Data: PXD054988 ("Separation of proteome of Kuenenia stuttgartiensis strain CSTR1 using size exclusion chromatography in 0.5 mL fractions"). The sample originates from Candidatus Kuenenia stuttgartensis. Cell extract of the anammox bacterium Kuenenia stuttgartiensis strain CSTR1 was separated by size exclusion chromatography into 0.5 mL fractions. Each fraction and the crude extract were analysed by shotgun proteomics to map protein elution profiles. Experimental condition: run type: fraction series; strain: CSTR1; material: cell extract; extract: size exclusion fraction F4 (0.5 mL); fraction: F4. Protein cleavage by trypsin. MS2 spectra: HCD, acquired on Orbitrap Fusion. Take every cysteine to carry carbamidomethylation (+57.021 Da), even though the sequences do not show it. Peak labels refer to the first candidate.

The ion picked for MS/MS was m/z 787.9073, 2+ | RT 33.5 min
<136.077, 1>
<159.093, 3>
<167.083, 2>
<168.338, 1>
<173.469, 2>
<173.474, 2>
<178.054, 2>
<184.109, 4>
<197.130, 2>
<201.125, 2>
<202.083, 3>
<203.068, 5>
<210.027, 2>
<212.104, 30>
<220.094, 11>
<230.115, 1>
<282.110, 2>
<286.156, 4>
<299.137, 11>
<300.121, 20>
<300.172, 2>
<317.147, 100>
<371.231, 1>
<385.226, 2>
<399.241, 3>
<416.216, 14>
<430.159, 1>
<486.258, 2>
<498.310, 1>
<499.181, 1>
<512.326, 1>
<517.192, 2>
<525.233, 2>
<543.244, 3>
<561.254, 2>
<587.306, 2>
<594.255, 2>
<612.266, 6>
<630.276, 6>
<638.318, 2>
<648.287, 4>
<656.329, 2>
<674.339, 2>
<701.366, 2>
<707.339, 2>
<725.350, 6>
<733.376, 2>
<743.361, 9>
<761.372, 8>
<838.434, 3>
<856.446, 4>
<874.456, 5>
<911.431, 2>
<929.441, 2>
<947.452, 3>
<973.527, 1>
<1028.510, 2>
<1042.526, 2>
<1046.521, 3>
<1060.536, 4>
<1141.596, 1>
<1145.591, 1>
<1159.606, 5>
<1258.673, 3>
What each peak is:
  220.094 y2
  317.147 y3
  416.216 y4
  701.366 y6
  201.125 b2
  561.254 b6
  648.287 b7
  761.372 b8
  874.456 b9
  1060.536 b10
  1159.606 b11
  1258.673 b12
  202.083 y2-H2O
  203.068 y2-NH3
  299.137 y3-H2O
  300.121 y3-NH3
  543.244 b6-H2O
  630.276 b7-H2O
  743.361 b8-H2O
  856.446 b9-H2O
  1042.526 b10-H2O
  1141.596 b11-H2O
  733.376 a8
  184.109 int(PN-CO)
  197.130 int(VP)
  212.104 int(PN)
  286.156 int(WV)
  300.172 int(IW)
  371.231 int(GSLI)
  385.226 int(WVV)
  399.241 int(IWV)
  498.310 int(IWVV)
  512.326 int(LIWV)
  159.093 imm W
Rank 1: ISSTDGSLIWVVPNS (confidence 0.99)
Chemical formula: C70H111N17O24
Explained intensity: 81%
Neutral mass: 1573.800 Da
Order not shown by the fragments: I1-S2, S3-G6, N14-S15